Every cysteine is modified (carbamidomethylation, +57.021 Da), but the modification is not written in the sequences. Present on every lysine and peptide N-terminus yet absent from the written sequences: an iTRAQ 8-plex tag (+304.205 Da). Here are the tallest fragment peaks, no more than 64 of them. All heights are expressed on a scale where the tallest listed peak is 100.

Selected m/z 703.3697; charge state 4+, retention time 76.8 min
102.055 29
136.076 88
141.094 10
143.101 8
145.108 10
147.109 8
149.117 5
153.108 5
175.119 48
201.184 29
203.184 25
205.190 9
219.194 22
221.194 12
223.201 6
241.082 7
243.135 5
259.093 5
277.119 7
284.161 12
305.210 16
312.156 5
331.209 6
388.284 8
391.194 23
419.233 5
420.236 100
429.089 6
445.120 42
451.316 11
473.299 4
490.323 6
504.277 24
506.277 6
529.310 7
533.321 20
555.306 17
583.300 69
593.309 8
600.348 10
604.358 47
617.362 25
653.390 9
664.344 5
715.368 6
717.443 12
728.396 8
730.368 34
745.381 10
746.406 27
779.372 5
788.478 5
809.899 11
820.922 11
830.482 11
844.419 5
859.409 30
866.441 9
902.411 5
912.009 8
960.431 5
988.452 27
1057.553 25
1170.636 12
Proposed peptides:
#1 DYFEEYGKID[Dehydrated]TIEIITDR - uncertain, 45%
#2 DYFEEYGKIDT[Dehydrated]IEIITDR - uncertain, 40%
#3 anything else - outside chance, 15%
Same sequence; the site is what is uncertain.
Protein match: Heterogeneous nuclear ribonucleoproteins A2/B1 (Hnrnpa2b1, A7VJC2)
Precursor neutral mass: 2809.450 Da
Assigned peaks under the best match:
102.055 imm(E)
136.076 imm(Y)
175.119 y1
241.082 int EE-H2O
243.135 int IE
259.093 int EE
277.119 int FE
305.210 cleaved tag
312.156 int ID[Dehydrated]T
391.194 y3
420.236 b1
490.323 int GK
504.277 y4
555.306 a2
583.300 b2
617.362 y5
653.390 int YGK
728.396 y6-H2O
730.368 b3
746.406 y6
820.922 b8^2+
830.482 y12^2+
859.409 b4
912.009 y13^2+
988.452 b5
1057.553 y9
1170.636 y10

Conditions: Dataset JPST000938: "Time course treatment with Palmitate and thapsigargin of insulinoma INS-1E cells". The biological material was derived from Rattus rattus. Recorded for this sample: material: INS-1E insulinoma cells; strain: INS-1E. Digestion enzyme: trypsin. Acquired on LTQ Orbitrap Velos with HCD.